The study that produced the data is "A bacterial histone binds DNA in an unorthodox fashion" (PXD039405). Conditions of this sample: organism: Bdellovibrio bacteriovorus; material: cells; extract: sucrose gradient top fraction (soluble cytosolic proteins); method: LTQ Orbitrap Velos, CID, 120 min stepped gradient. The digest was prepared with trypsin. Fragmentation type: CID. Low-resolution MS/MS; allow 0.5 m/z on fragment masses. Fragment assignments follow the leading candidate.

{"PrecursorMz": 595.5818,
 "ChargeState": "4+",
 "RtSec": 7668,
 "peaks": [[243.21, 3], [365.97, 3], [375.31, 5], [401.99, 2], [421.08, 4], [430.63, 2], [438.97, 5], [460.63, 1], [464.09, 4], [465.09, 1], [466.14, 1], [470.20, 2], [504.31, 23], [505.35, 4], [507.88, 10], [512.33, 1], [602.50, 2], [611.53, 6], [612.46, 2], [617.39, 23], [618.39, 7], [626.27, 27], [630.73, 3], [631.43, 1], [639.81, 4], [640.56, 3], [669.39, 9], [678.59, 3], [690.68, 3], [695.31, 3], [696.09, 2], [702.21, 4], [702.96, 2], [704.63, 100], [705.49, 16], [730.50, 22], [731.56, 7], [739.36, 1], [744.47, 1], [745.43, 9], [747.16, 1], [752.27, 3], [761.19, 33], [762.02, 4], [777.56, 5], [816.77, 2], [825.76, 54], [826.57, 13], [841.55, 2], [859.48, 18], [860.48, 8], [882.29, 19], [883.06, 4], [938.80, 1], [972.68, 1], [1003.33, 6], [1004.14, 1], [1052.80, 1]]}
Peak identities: 375.31 [y3+]; 504.31 [y4+]; 617.39 [y5+]; 730.50 [y6+]; 859.48 [y7+]; 438.97 [b7++]; 611.53 [b10++]; 639.81 [b11++]; 704.63 [b12++]; 761.19 [b13++]; 507.88 [b13+++]; 825.76 [b14++]; 882.29 [b15++]; 626.27 [b16+++]; 669.39 [b17+++]; 602.50 [b10-H2O++]; 745.43 [b6-NH3+ or b19+++]; 505.35 [y4+ M+1]; 618.39 [y5+ M+1]; 731.56 [y6+ M+1]; 860.48 [y7+ M+1]
Rank 1: RLEHLLNLMTGEIEILEVEK
How sure: 0.99
Formula: C105H179N27O33S | Monoisotopic mass: 2378.2879 Da | Intensity explained: 78% | Backbone bonds with an ion: 9 of 19 | Protein match: Lon protease (lon, A0A161PEK6) | Location: 190-209 | Taxon: Bdellovibrio bacteriovorus | Precursor neutral mass: 2378.298 Da | Order taken from the database: R1-N7, L8-T10, V18-K20